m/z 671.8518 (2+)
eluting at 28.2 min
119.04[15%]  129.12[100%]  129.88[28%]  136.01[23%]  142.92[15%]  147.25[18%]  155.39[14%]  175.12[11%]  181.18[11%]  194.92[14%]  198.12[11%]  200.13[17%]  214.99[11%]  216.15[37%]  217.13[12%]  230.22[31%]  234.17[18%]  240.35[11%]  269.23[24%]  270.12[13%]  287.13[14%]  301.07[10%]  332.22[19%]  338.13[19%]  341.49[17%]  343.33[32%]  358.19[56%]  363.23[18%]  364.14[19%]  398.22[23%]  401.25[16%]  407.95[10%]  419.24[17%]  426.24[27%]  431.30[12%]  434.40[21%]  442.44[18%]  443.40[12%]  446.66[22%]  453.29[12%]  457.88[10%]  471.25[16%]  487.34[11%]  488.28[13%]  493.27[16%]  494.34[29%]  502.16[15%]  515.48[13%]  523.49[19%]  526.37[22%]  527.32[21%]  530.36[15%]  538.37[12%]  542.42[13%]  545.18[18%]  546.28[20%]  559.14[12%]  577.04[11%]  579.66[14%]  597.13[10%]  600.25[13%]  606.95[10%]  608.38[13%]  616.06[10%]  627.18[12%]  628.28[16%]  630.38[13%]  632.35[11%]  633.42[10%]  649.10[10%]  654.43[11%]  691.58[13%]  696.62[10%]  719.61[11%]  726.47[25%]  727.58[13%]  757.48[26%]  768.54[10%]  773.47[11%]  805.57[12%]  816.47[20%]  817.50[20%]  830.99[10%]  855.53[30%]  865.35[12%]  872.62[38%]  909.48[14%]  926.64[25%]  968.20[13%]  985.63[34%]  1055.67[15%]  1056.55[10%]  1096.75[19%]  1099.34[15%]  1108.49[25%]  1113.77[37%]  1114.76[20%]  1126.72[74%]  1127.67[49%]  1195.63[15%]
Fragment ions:
- y1 +K, 147.25
- y3 +PV, 343.33
- y5 +AQ, 542.42
- y7 +QS, 757.48
- y8 +D, 872.62
- y9 +L, 985.63
- y10 +Q, 1113.77
- b2 +TQ, 230.22
- b3 +Q, 358.19
- y1-18, 129.12
- b4-18 or y4-18, 453.29
- b4 or y4, 471.25
- b8-17 or y8-17, 855.53
- y10 13C, 1114.76
Match: TQQLDQSAQPVK, probability 99%
Formula: C56H95N17O21
Theoretical neutral mass: 1341.6888 Da
Bond coverage: 7 of 11
From protein: Uncharacterized protein (DR_0540, Q9RWX5)
Protein's organism: Deinococcus radiodurans
Neutral mass: 1341.689 Da
Residues whose order the peaks leave open: T1-Q2, Q6-S7, A8-Q9, P10-V11

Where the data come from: Cleavage enzyme: trypsin. Peptides were fragmented with HCD. The fragment scans are low resolution (about ±0.5 m/z).